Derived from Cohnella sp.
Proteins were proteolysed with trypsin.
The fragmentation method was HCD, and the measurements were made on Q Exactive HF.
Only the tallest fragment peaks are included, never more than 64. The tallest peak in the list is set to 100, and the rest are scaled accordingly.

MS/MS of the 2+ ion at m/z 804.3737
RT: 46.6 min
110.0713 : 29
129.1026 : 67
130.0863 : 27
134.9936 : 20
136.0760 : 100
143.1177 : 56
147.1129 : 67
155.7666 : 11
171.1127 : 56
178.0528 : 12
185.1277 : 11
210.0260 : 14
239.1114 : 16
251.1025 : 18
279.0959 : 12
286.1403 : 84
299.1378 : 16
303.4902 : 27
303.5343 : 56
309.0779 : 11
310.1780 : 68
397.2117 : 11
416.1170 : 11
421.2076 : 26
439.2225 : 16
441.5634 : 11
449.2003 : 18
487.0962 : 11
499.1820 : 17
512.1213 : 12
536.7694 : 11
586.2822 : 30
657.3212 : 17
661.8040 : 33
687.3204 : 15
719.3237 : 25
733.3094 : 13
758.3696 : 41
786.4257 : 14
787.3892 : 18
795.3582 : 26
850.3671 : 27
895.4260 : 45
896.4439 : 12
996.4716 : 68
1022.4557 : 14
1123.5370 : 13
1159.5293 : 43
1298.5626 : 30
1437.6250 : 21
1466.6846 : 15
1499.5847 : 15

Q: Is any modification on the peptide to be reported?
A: No modification to report.

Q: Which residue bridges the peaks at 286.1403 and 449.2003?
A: Taking the difference yields 163.0600, in agreement with tyrosine (Y), residue mass 163.0633.

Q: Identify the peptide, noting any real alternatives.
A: GLDYYTHTAFEYK, confident

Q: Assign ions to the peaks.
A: 110.0713 -> imm(H) | 129.1026 -> y1-H2O+ | 130.0863 -> y1-NH3+ | 136.0760 -> imm(Y) | 143.1177 -> a2+ | 147.1129 -> y1+ | 171.1127 -> b2+ | 239.1114 -> int. TH | 251.1025 -> int. DY-CO | 279.0959 -> int. DY | 286.1403 -> b3+ | 310.1780 -> y2+ | 421.2076 -> y3-H2O+ | 439.2225 -> y3+ | 449.2003 -> b4+ | 586.2822 -> y4+ | 657.3212 -> y5+ | 661.8040 -> y10++ | 719.3237 -> y11++ | 758.3696 -> y6+ | 795.3582 -> precursor-H2O++ | 850.3671 -> b7+ | 895.4260 -> y7+ | 996.4716 -> y8+ | 1022.4557 -> b9+ | 1159.5293 -> y9+ | 1298.5626 -> b11+ | 1437.6250 -> y11+

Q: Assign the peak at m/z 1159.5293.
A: m/z 1159.5293, ion y9+, the last 9 residues (YTHTAFEYK), charge 1+.

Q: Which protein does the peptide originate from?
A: Histidine--tRNA ligase (hisS, A0A3D9KP25, Cohnella phaseoli), residues 256 to 268 (shared; other genes: 1).